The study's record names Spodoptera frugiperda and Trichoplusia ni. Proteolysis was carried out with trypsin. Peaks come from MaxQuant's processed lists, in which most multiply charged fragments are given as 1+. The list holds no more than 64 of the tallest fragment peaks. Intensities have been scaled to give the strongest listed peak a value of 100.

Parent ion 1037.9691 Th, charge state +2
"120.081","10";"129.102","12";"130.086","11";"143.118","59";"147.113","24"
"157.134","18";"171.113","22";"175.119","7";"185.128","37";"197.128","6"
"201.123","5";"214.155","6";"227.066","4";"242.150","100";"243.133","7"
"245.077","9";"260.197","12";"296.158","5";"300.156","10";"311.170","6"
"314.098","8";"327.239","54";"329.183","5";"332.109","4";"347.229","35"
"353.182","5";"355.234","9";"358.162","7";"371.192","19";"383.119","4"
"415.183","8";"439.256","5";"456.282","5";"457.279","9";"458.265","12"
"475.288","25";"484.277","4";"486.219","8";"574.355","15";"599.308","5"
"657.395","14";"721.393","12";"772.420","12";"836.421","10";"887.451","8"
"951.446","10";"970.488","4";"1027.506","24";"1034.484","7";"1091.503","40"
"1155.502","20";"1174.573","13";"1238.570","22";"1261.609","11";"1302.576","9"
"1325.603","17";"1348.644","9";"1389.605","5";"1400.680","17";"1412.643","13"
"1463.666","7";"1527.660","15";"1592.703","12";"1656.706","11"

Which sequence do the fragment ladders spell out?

The neutral mass calculated from the precursor m/z 1037.9691 and charge 2+ is 2073.924 Da.

y series, reading in from the C-terminus, initial value water plus a proton (19.018):
y1 147.113: +128.095 = K
y2 260.197: +113.084 = L/I
y3 347.229: +87.032 = S
y4 475.288: +128.059 = Q
y5 574.355: +99.067 = V
y6 721.393: +147.038 = M(+15.99)
y7 836.421: +115.028 = D
y8 951.446: +115.025 = D
y10 1155.502: +204.056 = a gap consistent with G + M(+15.99)
y11 1302.576: +147.074 = F
y12 1389.605: +87.029 = S
Final y -> MH+: 685.33 = a gap of unknown composition

From the N-terminus, the b series, with one proton (1.007) as its origin:
b2 185.128: +184.121 = a gap consistent with A + L/I
b3 242.150: +57.022 = G
b4 355.234: +113.084 = L/I
b5 484.277: +129.043 = E
b6 599.308: +115.031 = D

Between the cleavages of b 599.308 and y 1389.605, by the precursor mass: 87.03 = S

That gives {184.121}GLEDSSF{204.056}DDM(+15.99)VQSLK; these steps do not settle the rest. I and L are not distinguished.

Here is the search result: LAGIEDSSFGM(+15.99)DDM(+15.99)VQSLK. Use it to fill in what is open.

184.121 = LA (calculated 184.121)
204.056 = GM(+15.99) (calculated 204.057)
The peptide's calculated mass is 2073.923 Da.

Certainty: 99%
Fragment assignments:
Imm-F	120.08
y1-H2O	129.10
y1-NH3	130.09
int(GI-CO)	143.12
y1	147.11
a2	157.13
int(GI)	171.11
b2	185.13
int(SL)	201.12
a3	214.16
int(ED-H2O)	227.07
b3	242.15
int(IE)	243.13
int(ED)	245.08
y2	260.20
int(GIE)	300.16
int(QSL-H2O)	311.17
int(EDS-H2O)	314.10
a4	327.24
int(QSL)	329.18
int(EDS)	332.11
y3	347.23
b4	355.23
int(IED)	358.16
int(AGIE)	371.19
int(GIED)	415.18
a5	456.28
y4-H2O	457.28
y4-NH3	458.27
y4	475.29
b5	484.28
y5	574.36
b6	599.31
y6-CH4SO	657.40
y6	721.39
y7-CH4SO	772.42
y7	836.42
y8-CH4SO	887.45
y8	951.45
y9-CH4SO	1034.48
y10-CH4SO	1091.50
y10	1155.50
y11-CH4SO	1238.57
y11	1302.58
y12-CH4SO	1325.60
y12	1389.61
y13-CH4SO	1412.64
y14-CH4SO	1527.66
y15-CH4SO	1656.71